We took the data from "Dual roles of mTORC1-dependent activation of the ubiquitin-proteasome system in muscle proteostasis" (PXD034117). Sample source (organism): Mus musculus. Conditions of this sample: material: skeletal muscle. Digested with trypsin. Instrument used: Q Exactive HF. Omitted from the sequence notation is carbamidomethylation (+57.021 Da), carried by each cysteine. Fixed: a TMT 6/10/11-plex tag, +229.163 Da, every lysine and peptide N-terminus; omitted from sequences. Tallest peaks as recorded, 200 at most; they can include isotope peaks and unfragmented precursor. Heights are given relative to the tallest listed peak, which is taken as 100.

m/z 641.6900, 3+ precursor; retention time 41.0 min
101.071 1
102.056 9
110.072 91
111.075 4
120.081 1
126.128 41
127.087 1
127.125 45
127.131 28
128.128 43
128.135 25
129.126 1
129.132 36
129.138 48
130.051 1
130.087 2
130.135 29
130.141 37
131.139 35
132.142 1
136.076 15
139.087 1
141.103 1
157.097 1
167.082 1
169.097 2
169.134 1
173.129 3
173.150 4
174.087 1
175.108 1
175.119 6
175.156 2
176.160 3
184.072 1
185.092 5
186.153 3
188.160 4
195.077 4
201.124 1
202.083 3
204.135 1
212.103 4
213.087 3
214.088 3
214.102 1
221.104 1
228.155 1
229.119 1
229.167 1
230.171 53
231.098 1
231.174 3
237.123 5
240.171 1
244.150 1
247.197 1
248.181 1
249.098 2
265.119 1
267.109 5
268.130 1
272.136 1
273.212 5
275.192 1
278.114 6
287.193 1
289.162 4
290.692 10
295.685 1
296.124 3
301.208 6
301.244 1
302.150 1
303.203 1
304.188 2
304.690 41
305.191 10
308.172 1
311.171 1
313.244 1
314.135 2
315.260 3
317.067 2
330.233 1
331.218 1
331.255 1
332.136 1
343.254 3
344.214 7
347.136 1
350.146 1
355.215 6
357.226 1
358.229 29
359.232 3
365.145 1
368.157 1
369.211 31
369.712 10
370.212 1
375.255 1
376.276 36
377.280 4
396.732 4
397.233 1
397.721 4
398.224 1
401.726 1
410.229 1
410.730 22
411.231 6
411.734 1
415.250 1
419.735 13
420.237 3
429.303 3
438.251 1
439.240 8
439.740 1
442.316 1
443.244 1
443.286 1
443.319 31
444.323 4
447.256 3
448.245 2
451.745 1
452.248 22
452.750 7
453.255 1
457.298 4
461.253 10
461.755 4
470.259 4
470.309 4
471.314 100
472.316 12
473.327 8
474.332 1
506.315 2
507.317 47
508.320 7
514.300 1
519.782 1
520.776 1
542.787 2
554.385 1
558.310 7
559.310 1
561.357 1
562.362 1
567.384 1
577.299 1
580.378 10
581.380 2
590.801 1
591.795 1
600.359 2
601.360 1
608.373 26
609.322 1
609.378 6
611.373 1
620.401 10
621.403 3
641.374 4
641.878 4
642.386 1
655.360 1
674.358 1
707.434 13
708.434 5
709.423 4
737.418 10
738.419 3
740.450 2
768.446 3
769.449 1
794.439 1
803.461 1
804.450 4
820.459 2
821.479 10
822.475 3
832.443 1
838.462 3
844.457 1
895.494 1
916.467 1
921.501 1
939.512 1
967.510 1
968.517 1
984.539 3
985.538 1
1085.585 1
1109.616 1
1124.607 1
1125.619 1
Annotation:
- 376.276: y1
- 507.317: y2
- 620.401: y3
- 707.434: y4
- 821.479: y5
- 984.539: y6
- 1085.585: y7
- 301.208: b1
- 358.229: b2
- 471.314: b3
- 608.373: b4
- 304.690: b4++
- 737.418: b5
- 369.211: b5++
- 838.462: b6
- 419.735: b6++
- 939.512: b7
- 470.259: b7++
- 803.461: y5-H2O
- 804.450: y5-NH3
- 967.510: y6-NH3
- 295.685: b4-H2O++
- 820.459: b6-H2O
- 410.730: b6-H2O++
- 921.501: b7-H2O
- 461.253: b7-H2O++
- 542.787: b8-H2O++
- 273.212: a1
- 330.233: a2
- 443.319: a3
- 580.378: a4
- 709.423: a5
- 173.129: int. SI-CO
- 174.087: int. NS-CO
- 184.072: int. NS-H2O
- 201.124: int. SI
- 202.083: int. NS
- 213.087: int. ET-H2O
- 231.098: int. ET
- 237.123: int. TY-CO
- 249.098: int. HE-H2O
- 265.119: int. TY
- 267.109: int. HE
- 278.114: int. YN
- 308.172: int. GIH
- 347.136: int. YNS-H2O
- 350.146: int. HET-H2O
- 365.145: int. YNS
- 368.157: int. HET
- 102.056: Imm-E
- 110.072: Imm-H
- 136.076: Imm-Y
- 230.171: cleaved tag
- 126.128: reporter
- 127.125: reporter
- 127.131: reporter
- 128.128: reporter
- 128.135: reporter
- 129.126: reporter
- 129.132: reporter
- 129.138: reporter
- 130.135: reporter
- 130.141: reporter
- 131.139: reporter
- 111.075: Imm-H isotope
- 132.142: reporter isotope
- 231.174: cleaved tag isotope
- 305.191: b4++ isotope
- 359.232: b2 isotope
- 369.712: b5++ isotope
- 370.212: b5++ 2nd isotope
- 377.280: y1 isotope
- 411.231: b6-H2O++ isotope
- 411.734: b6-H2O++ 2nd isotope
- 420.237: b6++ isotope
- 444.323: a3 isotope
- 461.755: b7-H2O++ isotope
- 472.316: b3 isotope
- 508.320: y2 isotope
- 581.380: a4 isotope
- 609.378: b4 isotope
- 621.403: y3 isotope
- 708.434: y4 isotope
- 738.419: b5 isotope
- 822.475: y5 isotope
- 968.517: y6-NH3 isotope
- 985.538: y6 isotope
ID: AGIHETTYNSIMK
Confidence: near certain, 99%
Mods: only the fixed ones; Error: +7.5 ppm; Neutral mass: 1922.048 Da; Peptide ends: one end was not made by the enzyme